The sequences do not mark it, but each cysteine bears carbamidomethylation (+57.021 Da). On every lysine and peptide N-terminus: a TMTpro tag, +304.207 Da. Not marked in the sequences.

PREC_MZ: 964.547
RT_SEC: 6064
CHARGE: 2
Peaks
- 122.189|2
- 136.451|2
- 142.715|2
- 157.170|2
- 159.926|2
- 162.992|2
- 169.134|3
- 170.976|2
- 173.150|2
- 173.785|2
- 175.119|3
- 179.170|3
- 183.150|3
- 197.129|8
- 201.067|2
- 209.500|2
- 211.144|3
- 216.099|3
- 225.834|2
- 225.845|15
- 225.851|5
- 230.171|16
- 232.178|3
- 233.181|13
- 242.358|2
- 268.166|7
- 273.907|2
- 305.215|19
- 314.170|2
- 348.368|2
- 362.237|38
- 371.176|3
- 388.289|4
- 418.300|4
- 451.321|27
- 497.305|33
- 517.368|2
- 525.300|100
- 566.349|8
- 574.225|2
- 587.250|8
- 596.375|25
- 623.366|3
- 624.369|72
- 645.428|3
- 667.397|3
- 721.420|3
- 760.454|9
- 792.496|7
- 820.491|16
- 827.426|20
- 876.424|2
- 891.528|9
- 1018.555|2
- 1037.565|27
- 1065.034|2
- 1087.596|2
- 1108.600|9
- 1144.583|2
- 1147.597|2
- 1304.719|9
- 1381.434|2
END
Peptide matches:
1. GYVPVAPICTDK (0.99)
Mods: only the fixed ones
Chemical formula: C75[13C]14H144N16[15N]4O24S
Share of listed intensity explained: 78%
Precursor neutral mass: 1927.079 Da
Interpreted peaks:
525.300: b2
624.369: b3
362.237: b1
497.305: a2
1037.565: y6
451.321: y1
596.375: a3
827.426: y4
305.215: tag ion
820.491: b5
891.528: b6
1108.600: y7
1304.719: y9
197.129: internal VP
566.349: y2
587.250: internal PICTD
268.166: internal PVA
792.496: a5
667.397: y3
371.176: internal PIC
183.150: internal PI-CO
169.134: internal VP-CO
721.420: b4
211.144: internal PI

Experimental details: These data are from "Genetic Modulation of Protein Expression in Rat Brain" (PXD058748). organism=Rattus norvegicus. Sample conditions: material: whole brain. Proteolysis: trypsin. Which instrument and fragmentation? Orbitrap Fusion and HCD.